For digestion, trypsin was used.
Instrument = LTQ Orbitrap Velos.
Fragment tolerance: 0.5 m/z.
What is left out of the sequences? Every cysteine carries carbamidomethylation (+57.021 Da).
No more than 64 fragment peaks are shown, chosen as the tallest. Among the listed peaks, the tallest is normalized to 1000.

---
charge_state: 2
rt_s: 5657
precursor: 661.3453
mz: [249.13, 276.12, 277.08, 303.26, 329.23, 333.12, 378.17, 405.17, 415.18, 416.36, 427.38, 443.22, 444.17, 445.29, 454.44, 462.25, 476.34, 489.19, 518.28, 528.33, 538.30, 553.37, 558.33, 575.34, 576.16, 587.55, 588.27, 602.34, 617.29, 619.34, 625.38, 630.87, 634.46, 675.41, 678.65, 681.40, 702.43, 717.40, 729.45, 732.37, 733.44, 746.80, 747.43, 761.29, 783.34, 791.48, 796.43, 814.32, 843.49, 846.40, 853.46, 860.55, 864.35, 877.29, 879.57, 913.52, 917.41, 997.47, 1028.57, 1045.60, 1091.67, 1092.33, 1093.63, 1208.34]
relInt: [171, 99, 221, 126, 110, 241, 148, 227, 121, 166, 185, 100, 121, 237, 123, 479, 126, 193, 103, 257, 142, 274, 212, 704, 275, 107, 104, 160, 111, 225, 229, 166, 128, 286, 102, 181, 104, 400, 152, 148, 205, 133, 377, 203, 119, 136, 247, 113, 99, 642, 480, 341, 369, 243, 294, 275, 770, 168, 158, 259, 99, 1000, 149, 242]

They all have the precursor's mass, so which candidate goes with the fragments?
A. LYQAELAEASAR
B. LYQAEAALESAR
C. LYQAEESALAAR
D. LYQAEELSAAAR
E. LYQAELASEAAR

Answer: B, LYQAEAALESAR. Count of matched b and y ions: 9 for A, 13 for B, 9 for C, 9 for D and 8 for E.

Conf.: very strong, 99%
Labelled peaks: [(917.41, "y9"), (575.34, "y5"), (846.40, "y8"), (462.25, "y4"), (717.40, "y7"), (747.43, "b7"), (860.55, "b8"), (576.16, "y5 iso1"), (1045.60, "y10"), (333.12, "y3"), (445.29, "y4-NH3"), (405.17, "b3"), (277.08, "b2"), (558.33, "y5-NH3"), (249.13, "a2"), (729.45, "b7-H2O"), (476.34, "b4"), (444.17, "y4-H2O"), (588.27, "b5-NH3"), (843.49, "b8-NH3")]